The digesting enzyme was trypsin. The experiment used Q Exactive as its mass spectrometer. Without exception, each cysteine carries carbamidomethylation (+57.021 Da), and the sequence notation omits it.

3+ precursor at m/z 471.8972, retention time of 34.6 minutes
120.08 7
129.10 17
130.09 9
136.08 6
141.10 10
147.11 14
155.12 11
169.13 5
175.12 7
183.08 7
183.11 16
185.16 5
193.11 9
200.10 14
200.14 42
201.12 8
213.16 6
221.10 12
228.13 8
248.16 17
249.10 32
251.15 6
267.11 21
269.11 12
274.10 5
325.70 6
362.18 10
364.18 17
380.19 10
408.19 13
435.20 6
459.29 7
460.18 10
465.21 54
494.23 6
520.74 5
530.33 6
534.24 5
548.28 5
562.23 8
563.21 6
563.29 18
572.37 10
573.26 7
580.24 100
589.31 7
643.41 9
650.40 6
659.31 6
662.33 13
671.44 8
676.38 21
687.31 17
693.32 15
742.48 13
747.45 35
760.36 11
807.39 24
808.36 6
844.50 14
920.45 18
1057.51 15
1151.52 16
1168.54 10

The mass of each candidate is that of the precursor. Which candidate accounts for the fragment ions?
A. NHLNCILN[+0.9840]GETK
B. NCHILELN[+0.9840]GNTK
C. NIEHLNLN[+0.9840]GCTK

Candidate C, NIEHLNLN[+0.9840]GCTK. Matched fragment ions of the b and y series: 3 for A, 2 for B and 10 for C.

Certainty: 0.99
Marked peaks:
- y1-H2O, 129.10
- y1-NH3, 130.09
- y1, 147.11
- a2, 200.14
- b2, 228.13
- y2, 248.16
- internal IEH-H2O, 362.18
- internal IEH, 380.19
- y3, 408.19
- y4, 465.21
- b4, 494.23
- y9-NH3^2, 520.74
- y5-H2O, 562.23
- y5-NH3, 563.21
- y5, 580.24
- b5-H2O, 589.31
- y6, 693.32
- y8, 920.45
- y9, 1057.51
- y10-H2O, 1168.54